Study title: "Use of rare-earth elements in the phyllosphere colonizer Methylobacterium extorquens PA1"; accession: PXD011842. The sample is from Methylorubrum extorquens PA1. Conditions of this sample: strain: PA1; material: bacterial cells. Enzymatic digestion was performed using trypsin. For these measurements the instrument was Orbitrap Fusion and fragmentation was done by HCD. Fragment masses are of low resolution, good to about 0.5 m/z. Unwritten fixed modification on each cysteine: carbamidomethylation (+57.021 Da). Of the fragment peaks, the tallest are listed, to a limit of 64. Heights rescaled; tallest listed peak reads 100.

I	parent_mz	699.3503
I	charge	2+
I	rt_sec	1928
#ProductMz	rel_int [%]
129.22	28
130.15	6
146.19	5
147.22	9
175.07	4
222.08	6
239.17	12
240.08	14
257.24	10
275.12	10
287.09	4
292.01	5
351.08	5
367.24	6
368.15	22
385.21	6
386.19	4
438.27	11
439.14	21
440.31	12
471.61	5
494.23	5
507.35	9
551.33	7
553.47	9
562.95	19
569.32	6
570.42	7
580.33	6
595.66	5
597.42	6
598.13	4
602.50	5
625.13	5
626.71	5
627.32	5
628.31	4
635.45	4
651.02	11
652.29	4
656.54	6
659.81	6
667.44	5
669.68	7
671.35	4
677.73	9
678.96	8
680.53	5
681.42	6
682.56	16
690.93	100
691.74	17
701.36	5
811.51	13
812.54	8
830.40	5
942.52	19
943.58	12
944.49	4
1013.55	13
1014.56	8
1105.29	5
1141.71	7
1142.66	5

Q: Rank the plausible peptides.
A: QQQAMMELYKK
Est. probability: 0.99
Other possibilities: n/a

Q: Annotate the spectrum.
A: y(1)+ (147.22) | y(2)+ (275.12) | y(4)+ (551.33) | y(5)+ (680.53) | y(6)+ (811.51) | y(7)+ (942.52) | y(8)+ (1013.55) | y(8)++ (507.35) | y(9)+ (1141.71) | y(10)++ (635.45) | b(3)+ (385.21) | b(2)-H2O+ (239.17) | b(2)-NH3+ (240.08) | b(3)-H2O+ (367.24) | b(3)-NH3+ (368.15) | b(4)-NH3+ (439.14) | b(5)-H2O+ (569.32) | b(6)-NH3+ (701.36) | b(7)-NH3+ (830.40) | b(2)+ or y(2)-H2O+ (257.24) | y(3)+ or b(4)-H2O+ (438.27) | y(6)+ 13C (812.54) | y(7)+ 13C (943.58) | y(8)+ 13C (1014.56) | y(9)+ 13C (1142.66)

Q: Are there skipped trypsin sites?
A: 1; cleavage was missed after K10.

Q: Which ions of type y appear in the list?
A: y1, y2, y4, y5, y6, y7, y8, y9 and y10.